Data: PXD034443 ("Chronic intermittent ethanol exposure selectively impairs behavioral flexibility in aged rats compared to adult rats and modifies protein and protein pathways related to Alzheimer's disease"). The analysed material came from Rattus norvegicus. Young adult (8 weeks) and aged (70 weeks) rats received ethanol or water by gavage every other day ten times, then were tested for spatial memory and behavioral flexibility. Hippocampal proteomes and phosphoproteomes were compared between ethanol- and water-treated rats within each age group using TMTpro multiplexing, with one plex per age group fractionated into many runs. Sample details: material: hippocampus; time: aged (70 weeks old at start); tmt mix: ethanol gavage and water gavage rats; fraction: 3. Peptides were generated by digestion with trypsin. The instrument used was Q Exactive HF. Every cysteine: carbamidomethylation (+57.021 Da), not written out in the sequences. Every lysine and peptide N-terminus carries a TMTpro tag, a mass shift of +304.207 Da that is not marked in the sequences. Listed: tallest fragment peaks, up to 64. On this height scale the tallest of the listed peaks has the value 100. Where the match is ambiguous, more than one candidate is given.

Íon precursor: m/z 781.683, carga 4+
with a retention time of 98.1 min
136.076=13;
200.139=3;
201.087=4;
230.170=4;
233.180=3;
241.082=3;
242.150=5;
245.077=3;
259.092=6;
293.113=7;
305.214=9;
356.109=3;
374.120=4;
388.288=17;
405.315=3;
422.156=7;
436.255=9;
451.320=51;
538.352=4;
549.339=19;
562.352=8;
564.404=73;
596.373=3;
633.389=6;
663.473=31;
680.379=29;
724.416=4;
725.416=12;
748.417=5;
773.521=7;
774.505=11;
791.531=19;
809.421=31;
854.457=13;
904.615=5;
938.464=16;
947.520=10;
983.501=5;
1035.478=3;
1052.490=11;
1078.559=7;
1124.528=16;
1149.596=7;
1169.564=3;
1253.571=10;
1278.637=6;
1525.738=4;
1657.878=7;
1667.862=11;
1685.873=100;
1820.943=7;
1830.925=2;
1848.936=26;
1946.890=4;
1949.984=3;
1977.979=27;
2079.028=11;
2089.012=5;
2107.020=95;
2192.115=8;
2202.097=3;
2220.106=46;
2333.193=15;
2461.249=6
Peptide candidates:
1. MLMEEDAEKYEELLQVIK, 99%
Chemical formula: C121[13C]21H234N24[15N]6O42S2 | Calculated monoisotopic mass: 3122.7065 Da | Explained intensity: 90% | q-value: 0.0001 | Protein: NADPH-dependent 3-demethoxyubiquinone 3-hydroxylase, mitochondrial (Coq7, Q63619) | Species: Rattus norvegicus | Observed mass: 3122.703 Da | Order not shown by the fragments: D6-A7
Peak annotations:
mz,ion
1685.873,b9
2107.020,b12
564.404,y2
451.320,y1
2220.106,b13
809.421,b4
663.473,y3
680.379,b3
1977.979,b11
1848.936,b10
791.531,y4
549.339,b2
1124.528,b7
938.464,b5
2333.193,b14
136.076,Y immonium
854.457,internal EKYE
725.416,internal EKY
2079.028,a12
774.505,y4-NH3
1667.862,b9-H2O
1253.571,b8
305.214,whole tag
436.255,b1
2192.115,a13
562.352,internal EK
1657.878,a9
293.113,internal YE
422.156,internal YEE
1820.943,a10
773.521,y4-H2O
2461.249,b15
259.092,internal EE
633.389,internal AEK
2089.012,b12-H2O
748.417,internal DAEK
904.615,y5
242.150,internal LQ
374.120,internal EED
201.087,internal AE
2202.097,b13-H2O
245.077,internal ED
356.109,internal EED-H2O
1035.478,b6-H2O
1949.984,a11
596.373,internal KY
241.082,internal EE-H2O
1830.925,b10-H2O